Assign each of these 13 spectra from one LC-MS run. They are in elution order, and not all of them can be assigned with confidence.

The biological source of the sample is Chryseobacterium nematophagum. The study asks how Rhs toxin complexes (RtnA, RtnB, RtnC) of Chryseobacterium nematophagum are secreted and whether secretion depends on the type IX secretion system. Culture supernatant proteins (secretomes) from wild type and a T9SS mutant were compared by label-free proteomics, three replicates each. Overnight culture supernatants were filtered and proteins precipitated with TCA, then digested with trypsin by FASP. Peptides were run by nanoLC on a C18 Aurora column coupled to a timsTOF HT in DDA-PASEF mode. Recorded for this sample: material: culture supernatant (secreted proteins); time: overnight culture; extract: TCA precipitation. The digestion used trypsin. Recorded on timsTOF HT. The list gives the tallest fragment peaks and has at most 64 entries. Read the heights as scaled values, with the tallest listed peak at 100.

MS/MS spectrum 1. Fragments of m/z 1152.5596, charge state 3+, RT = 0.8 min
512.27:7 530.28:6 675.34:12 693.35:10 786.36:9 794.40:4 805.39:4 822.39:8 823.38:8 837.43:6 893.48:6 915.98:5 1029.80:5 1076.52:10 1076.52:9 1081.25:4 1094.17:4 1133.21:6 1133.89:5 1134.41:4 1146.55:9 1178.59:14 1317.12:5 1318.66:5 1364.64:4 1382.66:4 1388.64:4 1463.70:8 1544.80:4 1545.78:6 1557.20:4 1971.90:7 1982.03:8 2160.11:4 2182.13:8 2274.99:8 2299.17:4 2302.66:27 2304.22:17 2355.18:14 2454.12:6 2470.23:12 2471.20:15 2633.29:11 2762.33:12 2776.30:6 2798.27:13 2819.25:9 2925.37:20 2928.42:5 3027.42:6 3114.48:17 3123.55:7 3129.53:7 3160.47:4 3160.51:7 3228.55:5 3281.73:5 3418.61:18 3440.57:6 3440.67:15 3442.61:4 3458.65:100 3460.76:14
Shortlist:
1. DLLSTYEYDGDNSPVIQGSALGALN[Deamidated]GDEKWVK, 0.35
2. DLLSTYEYDGDN[Deamidated]SPVIQGSALGALNGDEKWVK, 0.30
3. DLLSTYEYDGDNSPVIQ[Deamidated]GSALGALNGDEKWVK, 0.15
Positional isomers that this scan does not fully resolve.
Protein match: Elongation factor Tu (tuf, A0A3M7TJ53); Taxon: Chryseobacterium nematophagum; Neutral mass: 3454.657 Da
Matched peaks (top candidate): y15 at 1545.78, y16^2 at 837.43, y22 at 2299.17, y23^2 at 1178.59, y24 at 2471.20, y27^2 at 1463.70, y28 at 3027.42, y29 at 3114.48, y30^3 at 1076.52, b5 at 530.28, b6 at 693.35, b7 at 822.39, b5-H2O at 512.27, b6-H2O at 675.34, a7 at 794.40, p-H2O^3 at 1146.55

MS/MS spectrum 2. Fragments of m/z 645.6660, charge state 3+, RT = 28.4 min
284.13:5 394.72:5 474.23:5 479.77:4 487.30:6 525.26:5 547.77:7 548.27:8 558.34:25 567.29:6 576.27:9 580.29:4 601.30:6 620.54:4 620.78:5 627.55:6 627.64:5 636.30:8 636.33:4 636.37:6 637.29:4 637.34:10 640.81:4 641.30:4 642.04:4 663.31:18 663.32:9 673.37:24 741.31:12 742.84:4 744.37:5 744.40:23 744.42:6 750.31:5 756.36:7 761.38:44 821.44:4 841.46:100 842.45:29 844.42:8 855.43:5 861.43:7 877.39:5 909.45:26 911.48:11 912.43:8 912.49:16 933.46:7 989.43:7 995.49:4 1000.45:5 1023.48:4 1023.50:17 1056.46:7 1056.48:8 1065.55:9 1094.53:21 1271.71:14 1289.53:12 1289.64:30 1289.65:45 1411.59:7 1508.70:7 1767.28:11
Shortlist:
1. VRYEN[Deamidated]VFNAPADAPSKR, 0.90
Protein match: DUF4377 domain-containing protein (D1632_17330, A0A3M7L5R5); Taxon: Chryseobacterium nematophagum; Neutral mass: 1933.976 Da; Residues the ladder does not order: V1-N5, V6-F7, P14-R17
Matched peaks: y4 at 487.30, y5 at 558.34, y6 at 673.37, y7 at 744.40, y8 at 841.46, y9 at 912.49, b5 at 663.31, b7 at 909.45, b8 at 1023.50, b9 at 1094.53, b9^2 at 547.77, b6-H2O at 744.37, int. PAD at 284.13, b9^2 13C at 548.27

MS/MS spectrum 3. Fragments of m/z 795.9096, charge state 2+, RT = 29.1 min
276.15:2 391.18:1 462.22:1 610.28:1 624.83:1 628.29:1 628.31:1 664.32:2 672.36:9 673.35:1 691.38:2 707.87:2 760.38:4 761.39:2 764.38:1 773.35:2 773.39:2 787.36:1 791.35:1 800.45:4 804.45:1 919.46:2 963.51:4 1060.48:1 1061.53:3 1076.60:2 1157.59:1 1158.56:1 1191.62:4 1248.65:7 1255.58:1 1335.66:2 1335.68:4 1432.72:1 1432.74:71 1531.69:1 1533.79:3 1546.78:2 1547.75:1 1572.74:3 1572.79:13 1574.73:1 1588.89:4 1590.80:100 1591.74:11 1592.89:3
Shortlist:
1. ALEDVEEIGTTEKR as its M+1 isotope, 0.60
Neutral mass: 1589.805 Da (M+1 peak)
Matched peaks: y6 at 691.38, y7 at 804.45, b11 at 1158.56, y6-H2O at 673.35

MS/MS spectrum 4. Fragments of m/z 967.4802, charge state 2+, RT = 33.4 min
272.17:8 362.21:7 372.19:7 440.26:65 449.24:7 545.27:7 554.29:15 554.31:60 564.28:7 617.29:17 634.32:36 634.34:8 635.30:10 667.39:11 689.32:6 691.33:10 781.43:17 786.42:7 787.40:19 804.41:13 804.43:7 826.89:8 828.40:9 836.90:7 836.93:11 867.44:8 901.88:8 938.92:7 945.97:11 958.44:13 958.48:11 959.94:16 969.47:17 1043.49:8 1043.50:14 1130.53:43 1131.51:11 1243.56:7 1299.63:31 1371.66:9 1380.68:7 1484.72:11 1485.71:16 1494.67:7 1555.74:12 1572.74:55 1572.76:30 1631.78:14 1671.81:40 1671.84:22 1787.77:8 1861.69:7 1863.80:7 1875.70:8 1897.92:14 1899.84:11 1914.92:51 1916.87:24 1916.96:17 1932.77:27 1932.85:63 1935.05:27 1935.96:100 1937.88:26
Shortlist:
1. VYVSNAGLSN[Deamidated]M[Oxidation]NINPAPR, 0.98
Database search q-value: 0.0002; Protein match: Uncharacterized protein (D1632_06705, A0A3M7L999); Taxon: Chryseobacterium nematophagum; Neutral mass: 1932.946 Da; Residues the ladder does not order: V1-Y2, N10-M11, P15-A16, P17-R18
Matched peaks: y2 at 272.17, y4 at 440.26, y5 at 554.31, y6 at 667.39, y7 at 781.43, y9 at 1043.49, y10 at 1130.53, y13 at 1371.66, y14 at 1485.71, y15 at 1572.74, y16 at 1671.81, b3 at 362.21, b4 at 449.24, b6 at 634.32, b7 at 691.33, b8 at 804.43, b14 at 1494.67, y15-NH3 at 1555.74, b5-H2O at 545.27, b6-NH3 at 617.29, b8-H2O at 786.42, b8-NH3 at 787.40, p-H2O^2 at 958.48, int. VSNA at 372.19

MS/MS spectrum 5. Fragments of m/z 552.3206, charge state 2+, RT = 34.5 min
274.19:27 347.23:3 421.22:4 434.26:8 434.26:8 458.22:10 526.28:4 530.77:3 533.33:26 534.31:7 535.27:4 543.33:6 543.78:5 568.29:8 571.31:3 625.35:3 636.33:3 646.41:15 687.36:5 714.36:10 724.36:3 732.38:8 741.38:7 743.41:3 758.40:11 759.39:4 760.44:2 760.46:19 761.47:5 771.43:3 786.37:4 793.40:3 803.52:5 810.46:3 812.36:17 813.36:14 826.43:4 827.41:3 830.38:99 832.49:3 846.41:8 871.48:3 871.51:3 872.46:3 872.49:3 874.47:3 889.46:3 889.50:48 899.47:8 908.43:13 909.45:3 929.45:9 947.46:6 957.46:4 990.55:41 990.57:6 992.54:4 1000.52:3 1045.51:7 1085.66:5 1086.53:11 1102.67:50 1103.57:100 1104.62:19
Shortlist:
1. ITQ[Deamidated]NLVSSLK, 0.99
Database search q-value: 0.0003; Protein match: Outer membrane protein assembly factor BamA (bamA, A0A3M7TE86); Taxon: Chryseobacterium nematophagum; Neutral mass: 1102.627 Da; Residues the ladder does not order: S8-K10
Matched peaks: y3 at 347.23, y4 at 434.26, y5 at 533.33, y6 at 646.41, y7 at 760.46, y8 at 889.50, y9 at 990.55, b4 at 458.22, b5 at 571.31, y8-H2O at 871.48, y8-NH3 at 872.46, b8-H2O at 826.43, b8-NH3 at 827.41, y8-H2O 13C at 872.49

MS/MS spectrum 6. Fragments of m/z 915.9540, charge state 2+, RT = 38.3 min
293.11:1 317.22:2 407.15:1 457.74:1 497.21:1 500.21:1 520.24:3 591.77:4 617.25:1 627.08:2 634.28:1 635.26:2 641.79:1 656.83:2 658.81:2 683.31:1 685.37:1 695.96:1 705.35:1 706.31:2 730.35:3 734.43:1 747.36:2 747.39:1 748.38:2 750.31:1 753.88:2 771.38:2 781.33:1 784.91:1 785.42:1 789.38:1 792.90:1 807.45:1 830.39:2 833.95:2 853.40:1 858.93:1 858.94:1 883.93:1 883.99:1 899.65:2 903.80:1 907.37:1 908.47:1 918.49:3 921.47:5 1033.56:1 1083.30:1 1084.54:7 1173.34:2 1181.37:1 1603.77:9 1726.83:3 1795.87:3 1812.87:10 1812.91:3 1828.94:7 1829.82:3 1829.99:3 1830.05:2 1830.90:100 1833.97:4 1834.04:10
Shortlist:
1. NLYQ[Deamidated]NIYDKETMIGK, 0.95
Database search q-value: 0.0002; Neutral mass: 1829.893 Da; Residues the ladder does not order: Y3-Q4, D8-E10, T11-M12, I13-K15
Matched peaks: y3 at 317.22, y8 at 921.47, y9 at 1084.54, y13 at 1603.77, y14^2 at 858.93, b4 at 520.24, b5 at 634.28, b6 at 747.36, b10^2 at 641.79, b5-NH3 at 617.25, b6-NH3 at 730.35, b11-H2O^2 at 683.31

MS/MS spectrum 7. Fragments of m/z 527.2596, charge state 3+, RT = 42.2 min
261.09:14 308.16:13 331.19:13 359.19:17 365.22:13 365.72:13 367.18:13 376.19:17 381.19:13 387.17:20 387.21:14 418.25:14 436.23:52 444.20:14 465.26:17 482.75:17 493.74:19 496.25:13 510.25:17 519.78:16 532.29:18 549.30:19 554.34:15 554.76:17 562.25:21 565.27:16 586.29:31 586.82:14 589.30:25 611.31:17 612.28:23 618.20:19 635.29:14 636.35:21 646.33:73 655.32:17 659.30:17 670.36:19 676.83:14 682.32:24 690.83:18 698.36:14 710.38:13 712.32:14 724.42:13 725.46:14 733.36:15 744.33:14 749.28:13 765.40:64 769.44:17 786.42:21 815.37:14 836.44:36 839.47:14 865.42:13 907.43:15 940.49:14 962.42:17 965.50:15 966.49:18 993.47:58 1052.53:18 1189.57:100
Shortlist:
1. NLYHSEAFS[Dehydrated]INFR, 0.75
Neutral mass: 1578.757 Da
Matched peaks: y3 at 436.23, y4 at 549.30, y6 at 765.40, y7 at 836.44, y8 at 965.50, y9 at 1052.53, y10 at 1189.57, y11^2 at 676.83, y12^2 at 733.36, b6 at 744.33, b7 at 815.37, b8 at 962.42, y4-NH3 at 532.29, y10-H2O^2 at 586.29, b4-H2O at 510.25, y8 13C at 966.49

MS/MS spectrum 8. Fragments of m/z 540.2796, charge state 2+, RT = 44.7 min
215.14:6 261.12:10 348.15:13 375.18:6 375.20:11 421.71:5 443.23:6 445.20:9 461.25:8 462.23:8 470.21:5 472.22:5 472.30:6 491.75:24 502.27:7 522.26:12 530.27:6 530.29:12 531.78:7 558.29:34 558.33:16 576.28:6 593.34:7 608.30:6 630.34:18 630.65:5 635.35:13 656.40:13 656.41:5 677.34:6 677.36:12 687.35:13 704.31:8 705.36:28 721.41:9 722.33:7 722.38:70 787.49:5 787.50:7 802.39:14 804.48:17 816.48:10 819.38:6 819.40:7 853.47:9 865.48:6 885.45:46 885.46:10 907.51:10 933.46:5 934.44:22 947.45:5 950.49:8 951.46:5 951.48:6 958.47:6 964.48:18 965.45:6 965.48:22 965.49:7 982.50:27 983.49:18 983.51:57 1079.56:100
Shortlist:
1. PPYSLFNNK, 0.99
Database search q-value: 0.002; Protein match: Outer membrane protein assembly factor BamA (bamA, A0A3M7TE86); Taxon: Chryseobacterium nematophagum; Neutral mass: 1078.545 Da; Cleavage: one end was not made by the enzyme; Residues the ladder does not order: none
Matched peaks: y3 at 375.20, y4 at 522.26, y5 at 635.35, y6 at 722.38, y7 at 885.45, y7^2 at 443.23, y8 at 982.50, y8^2 at 491.75, b4 at 445.20, b5 at 558.29, b6 at 705.36, b7 at 819.40, b8 at 933.46, y8-H2O at 964.48, y8-NH3 at 965.48, b6-H2O at 687.35, b7-NH3 at 802.39, a6 at 677.36, p-NH3^2 at 531.78, p at 1079.56, int. PY at 261.12, int. PYS at 348.15, int. SLFN at 462.23

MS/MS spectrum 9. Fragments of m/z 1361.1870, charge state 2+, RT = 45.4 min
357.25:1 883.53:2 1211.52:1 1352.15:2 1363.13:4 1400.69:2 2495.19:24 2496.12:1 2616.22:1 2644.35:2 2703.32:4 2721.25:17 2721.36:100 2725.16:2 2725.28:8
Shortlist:
1. LIPNNYTGAYTLN[Deamidated]GGGAC[Carbamidomethyl]PSLTQPIK, 0.50
Neutral mass: 2720.359 Da
Matched peaks: y3 at 357.25, y8 at 883.53, y14 at 1400.69, y24 at 2495.19, p at 2721.36

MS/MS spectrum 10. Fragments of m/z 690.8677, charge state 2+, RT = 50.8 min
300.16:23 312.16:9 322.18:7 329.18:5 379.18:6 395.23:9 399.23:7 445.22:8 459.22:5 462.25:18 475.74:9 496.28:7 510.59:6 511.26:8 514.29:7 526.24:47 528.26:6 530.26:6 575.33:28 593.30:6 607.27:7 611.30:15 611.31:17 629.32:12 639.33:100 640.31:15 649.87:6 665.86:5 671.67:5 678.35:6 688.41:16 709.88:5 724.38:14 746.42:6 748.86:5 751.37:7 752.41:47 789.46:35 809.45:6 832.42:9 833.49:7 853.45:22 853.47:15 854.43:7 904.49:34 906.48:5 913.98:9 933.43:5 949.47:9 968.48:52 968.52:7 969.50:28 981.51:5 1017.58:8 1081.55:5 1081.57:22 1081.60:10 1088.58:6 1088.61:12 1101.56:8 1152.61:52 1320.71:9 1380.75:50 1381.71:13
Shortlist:
1. EVALN[Deamidated]TIIFM[Oxidation]GR, 0.99
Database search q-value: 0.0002; Protein match: Antithrombin-III (SERPINC1, P41361); Taxon: Bos taurus; Neutral mass: 1379.721 Da; Residues the ladder does not order: E1-V2, M10-R12
Matched peaks: y3 at 379.18, y4 at 526.24, y5 at 639.33, y6 at 752.41, y7 at 853.47, y8 at 968.48, y9 at 1081.57, y10 at 1152.61, b3 at 300.16, b5 at 528.26, b6 at 629.32, y4-CH4SO at 462.25, y5-CH4SO at 575.33, y6-CH4SO at 688.41, y7-CH4SO at 789.46, y8-CH4SO at 904.49, y8-H2O^2 at 475.74, y9-CH4SO at 1017.58, y10-CH4SO at 1088.61, b4-H2O at 395.23, b6-H2O at 611.30, b7-H2O at 724.38, int. VALN[Deamidated] at 399.23

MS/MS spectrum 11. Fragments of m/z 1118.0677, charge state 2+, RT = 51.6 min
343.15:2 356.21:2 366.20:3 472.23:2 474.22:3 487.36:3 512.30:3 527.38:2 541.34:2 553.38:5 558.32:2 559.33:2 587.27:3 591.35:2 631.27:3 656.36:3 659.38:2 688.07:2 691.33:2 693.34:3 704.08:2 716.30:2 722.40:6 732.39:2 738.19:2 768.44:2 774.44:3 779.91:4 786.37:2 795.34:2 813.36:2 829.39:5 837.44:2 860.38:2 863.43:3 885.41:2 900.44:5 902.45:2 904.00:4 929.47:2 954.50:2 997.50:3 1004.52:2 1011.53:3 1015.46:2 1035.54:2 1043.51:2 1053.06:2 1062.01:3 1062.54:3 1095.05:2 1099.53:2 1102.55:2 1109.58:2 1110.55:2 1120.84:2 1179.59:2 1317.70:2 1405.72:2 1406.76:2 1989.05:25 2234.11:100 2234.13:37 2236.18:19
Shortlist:
1. NMPMIELAIADNSIYPEKGK as its M+1 isotope, 0.85
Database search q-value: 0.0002; Neutral mass: 2234.121 Da (M+1 peak); Residues the ladder does not order: N1-M2, M4-I5, I9-D11, N12-Y15, P16-K20
Matched peaks: y5 at 558.32, y9 at 1035.54, y13 at 1405.72, y18 at 1989.05, b3 at 343.15, b5 at 587.27, b6 at 716.30, b7 at 829.39, b8 at 900.44, p at 2234.11

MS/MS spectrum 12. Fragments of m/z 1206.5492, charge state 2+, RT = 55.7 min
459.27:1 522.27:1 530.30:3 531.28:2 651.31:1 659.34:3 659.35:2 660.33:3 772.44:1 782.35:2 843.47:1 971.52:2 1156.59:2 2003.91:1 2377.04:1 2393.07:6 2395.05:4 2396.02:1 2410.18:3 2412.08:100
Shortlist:
1. GFGFIEMN[Deamidated]DDEGQQAIEALNGR, 0.40
2. GFGFIEMNDDEGQQAIEALNGR as its M+1 isotope, 0.40
3. GFGFIEMNDDEGQ[Deamidated]QAIEALNGR, 0.10
Protein match: RNA-binding protein (D1631_10345, A0A3M7TI25); Taxon: Chryseobacterium nematophagum; Neutral mass: 2411.084 Da
Matched peaks (top candidate): y4 at 459.27, y5 at 530.30, y6 at 659.35, y7 at 772.44, y8 at 843.47, y9 at 971.52, y11 at 1156.59, y18 at 2003.91, b5 at 522.27, b6 at 651.31, b7 at 782.35, p at 2412.08

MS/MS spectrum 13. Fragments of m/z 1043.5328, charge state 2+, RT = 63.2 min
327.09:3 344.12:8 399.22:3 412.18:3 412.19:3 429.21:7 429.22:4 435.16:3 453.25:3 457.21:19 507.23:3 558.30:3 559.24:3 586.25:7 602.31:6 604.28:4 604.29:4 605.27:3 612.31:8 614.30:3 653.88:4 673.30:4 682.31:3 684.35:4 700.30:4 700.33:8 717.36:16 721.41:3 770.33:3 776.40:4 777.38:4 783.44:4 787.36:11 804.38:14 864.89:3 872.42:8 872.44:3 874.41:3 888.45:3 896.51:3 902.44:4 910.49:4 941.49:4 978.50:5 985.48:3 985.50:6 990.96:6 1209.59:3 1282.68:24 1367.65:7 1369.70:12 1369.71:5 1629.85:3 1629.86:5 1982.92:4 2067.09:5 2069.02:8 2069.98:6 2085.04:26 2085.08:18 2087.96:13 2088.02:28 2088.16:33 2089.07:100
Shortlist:
1. NDNIFLSPLSISTAFAM[Oxidation]TK, 0.90
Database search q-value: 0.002; Protein match: Antithrombin-III (SERPINC1, P41361); Taxon: Bos taurus; Neutral mass: 2085.051 Da; Cleavage: one end was not made by the enzyme; Residues the ladder does not order: N1-N3, P8-S10, S12-T13, A14-K19
Matched peaks: y6 at 684.35, y8 at 872.42, y9 at 985.50, y12 at 1282.68, y13 at 1369.70, y15 at 1629.86, b3 at 344.12, b4 at 457.21, b5 at 604.28, b6 at 717.36, b7 at 804.38, b3-NH3 at 327.09, b6-NH3 at 700.33, b7-NH3 at 787.36, a4 at 429.21